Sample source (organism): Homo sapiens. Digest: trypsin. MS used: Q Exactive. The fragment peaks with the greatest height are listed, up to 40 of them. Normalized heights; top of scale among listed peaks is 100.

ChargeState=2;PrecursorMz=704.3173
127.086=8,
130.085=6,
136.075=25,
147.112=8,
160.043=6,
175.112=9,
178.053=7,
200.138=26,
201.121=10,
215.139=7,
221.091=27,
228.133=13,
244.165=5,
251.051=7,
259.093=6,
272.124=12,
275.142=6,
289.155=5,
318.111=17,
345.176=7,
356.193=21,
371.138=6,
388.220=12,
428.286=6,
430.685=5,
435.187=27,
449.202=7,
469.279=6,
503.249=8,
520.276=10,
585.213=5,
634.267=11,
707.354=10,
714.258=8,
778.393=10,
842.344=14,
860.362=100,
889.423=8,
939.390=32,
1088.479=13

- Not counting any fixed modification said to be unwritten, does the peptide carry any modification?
  Modifications to report: none.

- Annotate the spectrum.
  y1+: 147.11
y5+: 634.27
y7+: 860.36
y7++: 430.69
y9+: 1088.48
b2+: 221.09
b4+: 435.19
y1-NH3+: 130.09
y7-H2O+: 842.34
int GVD: 272.12
int PEDEN: 585.21
int PEDENE: 714.26
imm Y: 136.08

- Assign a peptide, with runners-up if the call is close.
  #1 YGVDIPEDENEK | near certain, 99%